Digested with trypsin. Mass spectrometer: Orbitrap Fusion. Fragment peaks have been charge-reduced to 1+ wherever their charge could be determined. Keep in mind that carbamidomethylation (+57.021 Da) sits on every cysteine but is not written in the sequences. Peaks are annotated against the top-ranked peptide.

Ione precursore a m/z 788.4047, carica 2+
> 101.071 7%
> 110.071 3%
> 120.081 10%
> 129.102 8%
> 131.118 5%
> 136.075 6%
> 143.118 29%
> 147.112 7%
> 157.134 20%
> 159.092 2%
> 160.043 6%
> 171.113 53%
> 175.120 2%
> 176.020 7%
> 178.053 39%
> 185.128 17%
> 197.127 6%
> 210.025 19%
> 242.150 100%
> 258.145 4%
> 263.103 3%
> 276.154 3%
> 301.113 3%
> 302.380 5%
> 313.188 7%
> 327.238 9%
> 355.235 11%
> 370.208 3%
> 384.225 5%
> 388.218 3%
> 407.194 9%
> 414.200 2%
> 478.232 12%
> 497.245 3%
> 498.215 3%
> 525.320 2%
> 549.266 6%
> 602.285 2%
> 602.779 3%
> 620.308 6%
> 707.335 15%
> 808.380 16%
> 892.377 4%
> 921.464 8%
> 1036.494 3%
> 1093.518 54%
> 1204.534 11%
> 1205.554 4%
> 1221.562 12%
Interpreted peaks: 147.112 = y1 +K, 276.154 = y2 +E, 407.194 = y3 +M, 478.232 = y4 +A, 549.266 = y5 +A, 620.308 = y6 +A, 707.335 = y7 +S, 808.380 = y8 +T, 921.464 = y9 +L, 1036.494 = y10 +D, 1093.518 = y11 +G, 1221.562 = y12 +Q, 171.113 = b2 +AV, 242.150 = b3 +A, 355.235 = b4 +L, 129.102 = y1-18, 258.145 = y2-18, 602.285 = y6-18, 1204.534 = y12-17, 602.779 = y12-17^2, 143.118 = a2, 327.238 = a4, 157.134 = int AL-28, 185.128 = int AL, 301.113 = int QGD, 313.188 = int ALQ, 370.208 = int ALQG, 414.200 = int LQGD, 101.071 = immonium Q
Interpretation: AVALQGDLTSAAAMEK
Conf.: 0.99
Formula: C66H114N18O24S
Precursor mass error: -1.6 ppm
Explained intensity: 76%
Backbone bonds with an ion: 14 of 15
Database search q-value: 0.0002